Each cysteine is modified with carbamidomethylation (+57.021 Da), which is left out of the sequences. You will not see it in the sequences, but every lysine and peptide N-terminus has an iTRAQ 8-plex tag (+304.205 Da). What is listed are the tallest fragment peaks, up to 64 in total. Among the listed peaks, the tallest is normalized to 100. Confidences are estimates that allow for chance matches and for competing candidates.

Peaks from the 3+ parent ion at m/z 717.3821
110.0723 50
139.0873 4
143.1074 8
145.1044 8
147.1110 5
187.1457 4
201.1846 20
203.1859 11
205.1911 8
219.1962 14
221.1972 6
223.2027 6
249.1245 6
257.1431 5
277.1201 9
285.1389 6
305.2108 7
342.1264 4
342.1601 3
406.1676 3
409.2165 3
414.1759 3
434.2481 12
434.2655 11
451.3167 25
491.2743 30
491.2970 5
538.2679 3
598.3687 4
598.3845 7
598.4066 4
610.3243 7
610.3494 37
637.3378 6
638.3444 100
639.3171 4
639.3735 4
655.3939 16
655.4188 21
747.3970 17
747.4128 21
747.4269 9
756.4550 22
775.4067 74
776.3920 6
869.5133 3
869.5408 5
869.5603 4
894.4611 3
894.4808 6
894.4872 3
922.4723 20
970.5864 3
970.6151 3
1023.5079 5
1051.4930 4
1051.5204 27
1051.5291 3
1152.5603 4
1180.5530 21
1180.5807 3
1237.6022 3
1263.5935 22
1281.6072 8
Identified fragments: {"imm. H": 110.07, "internal FE-28": 249.12, "internal FE": 277.12, "tag ion": 305.21, "internal HFE": 414.18, "b1": 434.25, "y1": 451.32, "b2": 491.27, "y2": 598.38, "a3": 610.35, "b3": 638.34, "a4": 747.41, "y4": 756.46, "b4": 775.41, "y5": 869.54, "a5": 894.48, "b5": 922.47, "y6": 970.59, "b6": 1051.52, "a7": 1152.56, "b7": 1180.55, "b8-18": 1263.59, "b8": 1281.61}
Hits:
- EGFHFEETLTGFK, very high, 99%
Bonds covered: 11 of 12 | Source protein: Phosphoglucomutase 2 (PGM2, A0ABI7YVM4) | Organism: Felis catus | Precursor neutral mass: 2149.124 Da | Order taken from the database: T10-G11

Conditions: Sample source (organism): Felis catus. Conditions of this sample: time: 7 days post-infection. enzyme=trypsin. Acquisition was done on TripleTOF 5600.